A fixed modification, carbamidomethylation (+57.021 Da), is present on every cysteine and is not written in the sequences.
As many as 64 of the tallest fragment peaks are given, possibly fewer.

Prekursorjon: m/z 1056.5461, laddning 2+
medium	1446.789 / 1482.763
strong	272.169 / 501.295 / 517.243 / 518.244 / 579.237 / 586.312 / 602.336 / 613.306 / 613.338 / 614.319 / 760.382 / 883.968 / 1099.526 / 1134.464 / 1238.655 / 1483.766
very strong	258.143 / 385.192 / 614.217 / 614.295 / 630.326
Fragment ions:
272.169  y2
385.192  b4-18
517.243  b5
602.336  a6
613.306  b6-17
630.326  b6
883.968  y15(2+)
1238.655  y10
1482.763  y12
1483.766  y12 iso1
Top candidate: TMLGNIPFEYGDYLIIPR
How sure: 90%
Modified residues: none
Elemental formula: C99H150N22O27S
Calculated mass: 2111.0761 Da
Explained intensity: 44%

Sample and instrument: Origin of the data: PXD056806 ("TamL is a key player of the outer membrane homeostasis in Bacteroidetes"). The sample was obtained from Flavobacterium johnsoniae. Recorded for this sample: medium: CYE medium. The protease here was trypsin. The mass spectrometer used for acquisition was timsTOF Pro.